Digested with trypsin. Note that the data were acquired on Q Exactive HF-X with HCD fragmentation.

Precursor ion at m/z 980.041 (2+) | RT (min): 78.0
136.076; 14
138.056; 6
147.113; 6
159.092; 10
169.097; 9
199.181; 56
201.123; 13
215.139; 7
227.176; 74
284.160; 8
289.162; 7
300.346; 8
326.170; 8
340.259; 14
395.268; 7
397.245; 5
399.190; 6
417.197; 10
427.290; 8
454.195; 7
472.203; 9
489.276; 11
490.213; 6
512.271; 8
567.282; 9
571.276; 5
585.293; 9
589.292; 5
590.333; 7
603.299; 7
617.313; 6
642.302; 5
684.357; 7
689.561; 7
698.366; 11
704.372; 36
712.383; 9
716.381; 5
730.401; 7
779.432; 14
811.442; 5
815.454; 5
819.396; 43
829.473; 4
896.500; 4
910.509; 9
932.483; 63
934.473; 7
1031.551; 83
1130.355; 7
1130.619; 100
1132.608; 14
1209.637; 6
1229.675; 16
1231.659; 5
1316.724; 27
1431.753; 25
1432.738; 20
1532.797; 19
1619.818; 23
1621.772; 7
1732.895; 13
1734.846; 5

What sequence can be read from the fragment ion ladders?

The neutral mass calculated from the precursor m/z 980.041 and charge 2+ is 1958.067 Da.

y ladder (C-terminus first), start = water + proton (19.018):
y2 289.162: +270.144 = a mass that would fit N + R
y4 489.276: +200.114 = a mass that would fit L/I + S, or T + V
y5 590.333: +101.057 = T
y6 704.372: +114.039 = N
y7 819.396: +115.024 = D
y8 932.483: +113.087 = L/I
y9 1031.551: +99.068 = V
y10 1130.619: +99.068 = V
y11 1229.675: +99.056 = V
y12 1316.724: +87.049 = S
y13 1431.753: +115.029 = D
y14 1532.797: +101.044 = T
y15 1619.818: +87.021 = S
y16 1732.895: +113.077 = L/I
Delta mass, final y ion to intact peptide (MH+): 226.18 = a mass that would fit L/I + L/I

For the b series, read from the N-terminus and start from a proton (1.007):
b2 227.176: +226.169 = a mass that would fit L/I + L/I
b3 340.259: +113.083 = L/I
b4 427.290: +87.031 = S
b 730.401: +303.111 = a gap of unknown composition
b 829.473: +99.072 = V

These singly charged ions give only part of the sequence: {226.169}LSTDSVVVLDNT{200.114}{270.144}. Leu and Ile weigh the same, so both are written L.

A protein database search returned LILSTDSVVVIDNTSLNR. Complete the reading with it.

LI weighs 226.168, for the gap of 226.169.
SL weighs 200.116, for the gap of 200.114.
NR weighs 270.144, for the gap of 270.144.
Peptide mass: 1958.068 Da (calculated).

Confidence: 99%
What each peak is:
ion	m/z
a2	199.181
internal LS	201.123
b2	227.176
y2	289.162
b3	340.259
internal LSTD	417.197
b4	427.290
y4	489.276
y5	590.333
y6	704.372
b7-H2O	712.383
y13++	716.381
b7	730.401
y7	819.396
b8	829.473
y8	932.483
y9	1031.551
y10	1130.619
y11	1229.675
y12	1316.724
y13	1431.753
y14	1532.797
y15	1619.818
y16	1732.895